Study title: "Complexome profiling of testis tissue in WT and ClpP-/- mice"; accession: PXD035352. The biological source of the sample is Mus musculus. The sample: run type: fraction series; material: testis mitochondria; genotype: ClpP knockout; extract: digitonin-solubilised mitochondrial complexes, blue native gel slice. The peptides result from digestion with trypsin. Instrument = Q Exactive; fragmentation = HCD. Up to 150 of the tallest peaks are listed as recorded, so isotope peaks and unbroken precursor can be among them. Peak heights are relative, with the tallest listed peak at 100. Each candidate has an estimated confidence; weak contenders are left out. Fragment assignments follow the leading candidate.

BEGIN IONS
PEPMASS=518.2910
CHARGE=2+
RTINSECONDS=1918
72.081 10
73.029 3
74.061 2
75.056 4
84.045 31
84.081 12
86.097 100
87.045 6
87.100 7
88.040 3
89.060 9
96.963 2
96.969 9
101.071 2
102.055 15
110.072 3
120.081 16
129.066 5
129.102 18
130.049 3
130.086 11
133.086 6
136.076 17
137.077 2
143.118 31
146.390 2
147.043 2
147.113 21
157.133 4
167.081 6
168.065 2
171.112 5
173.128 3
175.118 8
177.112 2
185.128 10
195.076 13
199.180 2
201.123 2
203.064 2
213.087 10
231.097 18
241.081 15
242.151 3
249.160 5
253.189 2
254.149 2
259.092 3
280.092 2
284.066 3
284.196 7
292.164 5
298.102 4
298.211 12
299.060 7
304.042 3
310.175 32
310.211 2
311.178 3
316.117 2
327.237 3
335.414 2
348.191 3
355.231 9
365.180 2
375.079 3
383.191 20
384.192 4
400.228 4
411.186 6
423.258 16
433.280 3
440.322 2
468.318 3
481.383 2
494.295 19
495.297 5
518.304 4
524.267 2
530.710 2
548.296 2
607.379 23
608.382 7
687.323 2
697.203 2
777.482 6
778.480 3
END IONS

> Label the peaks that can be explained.
147.11: y1+ +K, 310.18: y2+ +Y, 423.26: y3+ +L, 494.30: y4+ +A, 607.38: y5+ +L, 777.48: y7+ +GI, 259.09: b2+ +EE, 316.12: b3+ +G, 129.10: y1-H2O+, 130.09: y1-NH3+, 292.16: y2-H2O+, 241.08: b2-H2O+, 298.10: b3-H2O+, 411.19: b4-H2O+, 524.27: b5-H2O+, 102.06: a1+, 231.10: a2+, 143.12: int GI-CO, 157.13: int LA-CO, 171.11: int GI, 185.13: int LA, 284.20: int GIL, 298.21: int ILA, 348.19: int ALY, 355.23: int GILA, 84.05: Imm-E-H2O, 84.08: Imm-K-NH3, 86.10: Imm-L/I, 136.08: Imm-Y, 87.10: Imm-L/I 13C, 137.08: Imm-Y 13C, 311.18: y2+ 13C, 495.30: y4+ 13C, 608.38: y5+ 13C, 778.48: y7+ 13C

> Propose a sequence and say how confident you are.
EEGILALYK
Estimated probability: 99%
Competing matches: nothing close

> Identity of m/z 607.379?
What appears at m/z 607.379 is y5+, namely the last 5 residues (LALYK), charge 1+.

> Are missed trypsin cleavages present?
It has none.